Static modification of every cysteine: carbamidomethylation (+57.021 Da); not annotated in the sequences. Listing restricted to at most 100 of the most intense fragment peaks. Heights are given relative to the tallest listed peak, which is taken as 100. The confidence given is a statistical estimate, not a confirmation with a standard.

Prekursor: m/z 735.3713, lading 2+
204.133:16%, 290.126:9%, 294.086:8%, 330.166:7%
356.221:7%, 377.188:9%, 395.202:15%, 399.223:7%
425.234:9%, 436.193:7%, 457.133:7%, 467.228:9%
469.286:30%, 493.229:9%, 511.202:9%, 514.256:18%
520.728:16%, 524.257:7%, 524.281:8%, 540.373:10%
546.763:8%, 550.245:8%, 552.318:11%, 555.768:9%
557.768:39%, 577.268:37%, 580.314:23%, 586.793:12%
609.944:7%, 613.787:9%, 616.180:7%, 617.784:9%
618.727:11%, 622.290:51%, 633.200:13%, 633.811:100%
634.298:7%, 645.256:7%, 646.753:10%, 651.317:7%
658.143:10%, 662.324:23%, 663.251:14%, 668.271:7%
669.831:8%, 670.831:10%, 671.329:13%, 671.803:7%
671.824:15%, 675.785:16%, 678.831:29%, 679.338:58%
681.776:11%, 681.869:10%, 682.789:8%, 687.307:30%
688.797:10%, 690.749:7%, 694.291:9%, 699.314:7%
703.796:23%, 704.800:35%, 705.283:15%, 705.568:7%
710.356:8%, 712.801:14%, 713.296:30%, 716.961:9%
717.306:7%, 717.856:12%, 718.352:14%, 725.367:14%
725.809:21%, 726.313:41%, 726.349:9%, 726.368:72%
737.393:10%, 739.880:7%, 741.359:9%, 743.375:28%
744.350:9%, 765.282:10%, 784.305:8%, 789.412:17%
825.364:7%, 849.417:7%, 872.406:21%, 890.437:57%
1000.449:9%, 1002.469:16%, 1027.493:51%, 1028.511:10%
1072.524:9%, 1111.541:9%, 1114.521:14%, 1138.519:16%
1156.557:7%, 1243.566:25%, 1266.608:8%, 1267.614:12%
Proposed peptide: LLESHYEEHKGK
Estimated confidence: 0.50
Lower-ranked matches: ILESHYEEHKGK (0.50)
The I/L forms fit the peaks equally well.
Peak annotations, assuming the first:
204.133: y2
330.166: int LES
356.221: b3
395.202: int EHK
425.234: b4-18
467.228: int LESH
469.286: y4
514.256: y8^2
552.318: a5
557.768: y9^2
580.314: b5
613.787: y10-17^2
622.290: y10^2
633.811: b10^2
662.324: b11^2
669.831: y11-18^2
678.831: y11^2
710.356: y6-17
725.367: b6-18
726.368: precursor-18^2
743.375: b6
872.406: b7
890.437: y7
1027.493: y8
1114.521: y9
1138.519: b9
1243.566: y10
1266.608: b10
1267.614: b10 13C

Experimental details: The sample was obtained from Adineta vaga. Sample conditions: material: whole animal soluble protein extract. The protease here was trypsin. Acquisition was done on timsTOF Pro.